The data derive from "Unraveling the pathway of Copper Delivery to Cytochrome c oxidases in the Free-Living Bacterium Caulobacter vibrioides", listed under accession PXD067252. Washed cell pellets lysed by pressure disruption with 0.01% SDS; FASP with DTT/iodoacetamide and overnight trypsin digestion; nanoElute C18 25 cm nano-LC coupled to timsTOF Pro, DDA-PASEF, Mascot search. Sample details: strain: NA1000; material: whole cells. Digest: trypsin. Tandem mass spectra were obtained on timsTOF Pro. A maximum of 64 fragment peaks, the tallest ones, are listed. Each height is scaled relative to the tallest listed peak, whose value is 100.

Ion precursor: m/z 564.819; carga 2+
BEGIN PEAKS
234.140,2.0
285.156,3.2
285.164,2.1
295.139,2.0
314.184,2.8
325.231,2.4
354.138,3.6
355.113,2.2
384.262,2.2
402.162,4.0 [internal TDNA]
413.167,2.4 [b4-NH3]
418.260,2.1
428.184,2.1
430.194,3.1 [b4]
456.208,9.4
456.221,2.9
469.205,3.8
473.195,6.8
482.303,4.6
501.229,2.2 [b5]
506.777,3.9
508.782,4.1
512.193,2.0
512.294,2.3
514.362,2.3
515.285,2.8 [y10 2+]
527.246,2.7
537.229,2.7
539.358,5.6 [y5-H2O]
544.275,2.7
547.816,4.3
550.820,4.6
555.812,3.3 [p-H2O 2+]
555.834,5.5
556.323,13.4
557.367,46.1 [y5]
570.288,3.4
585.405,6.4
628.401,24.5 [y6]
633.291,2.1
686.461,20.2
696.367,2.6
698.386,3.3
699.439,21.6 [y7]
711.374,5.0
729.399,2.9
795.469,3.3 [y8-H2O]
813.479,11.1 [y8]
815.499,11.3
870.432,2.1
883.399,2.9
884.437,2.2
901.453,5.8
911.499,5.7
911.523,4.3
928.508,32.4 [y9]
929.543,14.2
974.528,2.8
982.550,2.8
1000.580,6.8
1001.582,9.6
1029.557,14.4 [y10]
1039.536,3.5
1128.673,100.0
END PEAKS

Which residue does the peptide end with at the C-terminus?
K = lysine.

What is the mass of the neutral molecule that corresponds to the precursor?
The neutral mass is 1127.623 Da, from (m/z − 1.00728) × 2.

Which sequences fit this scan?
VTDNAAPLLSK
Reliability: 99%
Close rivals: none found
Another precursor seems to contribute: KANETALLLR (2+, m/z 564.84): b3 314.184, b5 544.275, y5 585.405, y7 815.499, y8 929.543, y9 1000.580